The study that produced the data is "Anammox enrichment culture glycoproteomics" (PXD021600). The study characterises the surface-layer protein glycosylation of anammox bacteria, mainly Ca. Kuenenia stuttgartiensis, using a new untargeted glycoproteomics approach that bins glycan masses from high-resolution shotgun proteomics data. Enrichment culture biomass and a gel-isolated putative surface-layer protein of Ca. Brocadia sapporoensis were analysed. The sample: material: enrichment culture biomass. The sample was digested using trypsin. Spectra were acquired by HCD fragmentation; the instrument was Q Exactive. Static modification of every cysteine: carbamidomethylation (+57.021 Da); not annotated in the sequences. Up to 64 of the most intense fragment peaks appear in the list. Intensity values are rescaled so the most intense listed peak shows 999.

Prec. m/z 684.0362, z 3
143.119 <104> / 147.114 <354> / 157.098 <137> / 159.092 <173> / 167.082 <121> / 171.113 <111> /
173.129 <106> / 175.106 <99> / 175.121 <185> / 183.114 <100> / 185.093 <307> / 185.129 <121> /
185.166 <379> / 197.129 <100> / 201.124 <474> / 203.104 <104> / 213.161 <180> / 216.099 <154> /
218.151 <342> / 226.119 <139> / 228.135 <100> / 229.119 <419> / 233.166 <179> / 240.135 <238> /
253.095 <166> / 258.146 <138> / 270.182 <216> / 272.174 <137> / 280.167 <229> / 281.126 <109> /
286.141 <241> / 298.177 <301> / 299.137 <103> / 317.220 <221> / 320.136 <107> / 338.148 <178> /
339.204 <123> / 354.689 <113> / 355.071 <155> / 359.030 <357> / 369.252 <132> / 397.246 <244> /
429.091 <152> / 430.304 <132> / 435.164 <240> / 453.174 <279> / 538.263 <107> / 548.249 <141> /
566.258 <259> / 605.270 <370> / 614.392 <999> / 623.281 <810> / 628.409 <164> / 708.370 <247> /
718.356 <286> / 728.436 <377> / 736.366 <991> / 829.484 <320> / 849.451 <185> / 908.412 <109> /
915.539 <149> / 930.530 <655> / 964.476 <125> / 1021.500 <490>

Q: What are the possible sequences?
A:
#1 EAHDLGILDGVTTNPSLVAK	99%

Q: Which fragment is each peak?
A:
147.114 y1 +K
218.151 y2 +A
317.220 y3 +V
430.304 y4 +L
614.392 y6 +PS
728.436 y7 +N
829.484 y8 +T
930.530 y9 +T
338.148 b3 +EAH
453.174 b4 +D
566.258 b5 +L
623.281 b6 +G
736.366 b7 +I
849.451 b8 +L
964.476 b9 +D
1021.500 b10 +G
201.124 y2-NH3
320.136 b3-H2O
435.164 b4-H2O
548.249 b5-H2O
605.270 b6-H2O
718.356 b7-H2O
538.263 a5
708.370 a7
143.119 LG-CO internal
157.098 GV internal
167.082 PS-H2O internal
171.113 LG internal
185.093 PS internal
185.166 LV-CO internal
203.104 TT internal
213.161 LV internal
216.099 TN internal
229.119 DL internal
240.135 GVT-H2O internal
253.095 HD internal
258.146 GVT internal
280.167 PSL-H2O internal
281.126 NPS-H2O internal
286.141 DLG internal
298.177 PSL internal
299.137 NPS internal
397.246 PSLV internal

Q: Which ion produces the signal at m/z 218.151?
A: Peak m/z 218.151 -> y2: the last 2 residues (AK), charge 1+.

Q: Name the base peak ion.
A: m/z 614.392 is y6: the last 6 residues (PSLVAK), charge 1+.

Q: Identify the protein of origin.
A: Probable transaldolase (fsaA, Q1Q794, Kuenenia stuttgartiensis), residues 15 to 34.